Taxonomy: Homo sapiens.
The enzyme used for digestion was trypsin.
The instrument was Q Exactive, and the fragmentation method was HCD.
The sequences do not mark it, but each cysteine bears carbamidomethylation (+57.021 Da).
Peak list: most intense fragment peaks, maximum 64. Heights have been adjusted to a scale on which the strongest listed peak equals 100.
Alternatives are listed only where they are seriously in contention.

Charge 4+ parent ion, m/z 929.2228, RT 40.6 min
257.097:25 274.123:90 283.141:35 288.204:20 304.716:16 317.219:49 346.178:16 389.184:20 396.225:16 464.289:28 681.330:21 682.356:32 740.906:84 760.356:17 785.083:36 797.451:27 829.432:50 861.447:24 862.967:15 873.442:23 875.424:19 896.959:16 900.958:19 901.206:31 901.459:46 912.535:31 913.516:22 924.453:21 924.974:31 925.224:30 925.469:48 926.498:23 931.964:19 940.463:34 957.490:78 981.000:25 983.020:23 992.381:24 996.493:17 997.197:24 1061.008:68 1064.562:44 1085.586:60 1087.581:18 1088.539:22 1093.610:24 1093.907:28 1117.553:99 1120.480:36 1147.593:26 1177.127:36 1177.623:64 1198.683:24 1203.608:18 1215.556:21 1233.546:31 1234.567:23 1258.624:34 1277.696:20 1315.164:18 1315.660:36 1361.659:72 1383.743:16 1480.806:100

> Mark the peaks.
317.219: y(3)
464.289: y(4)
682.356: y(6)
829.432: y(7)
957.490: y(8)
1085.586: y(9)
1198.683: y(10)
1383.743: y(12)
1480.806: y(13)
740.906: y(13)^2+
797.451: y(14)^2+
926.498: y(16)^2+
983.020: y(17)^2+
1064.562: y(18)^2+
1177.127: y(20)^2+
785.083: y(20)^3+
1147.593: y(29)^3+
900.958: y(30)^4+
274.123: b(2)
992.381: b(8)
1120.480: b(9)
1233.546: b(10)
1361.659: b(11)
681.330: b(11)^2+
875.424: b(14)^2+
931.964: b(15)^2+
996.493: b(16)^2+
1061.008: b(17)^2+
1117.553: b(18)^2+
1258.624: b(21)^2+
1315.164: b(22)^2+
940.463: y(8)-17
1215.556: b(10)-18
924.974: precursor-17^4+
283.141: PGQ internal
389.184: PQY internal
396.225: LPGQ internal
760.356: PQYLEE internal
901.206: y(30)^4+ iso1
901.459: y(30)^4+ iso2
925.224: precursor-17^4+ iso1
925.469: precursor-17^4+ iso2
1177.623: y(20)^2+ iso1
1315.660: b(22)^2+ iso1

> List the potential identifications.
{"LCYSSDHEKLKPQYLEELPGQLKQFSMFLGK": "99%"}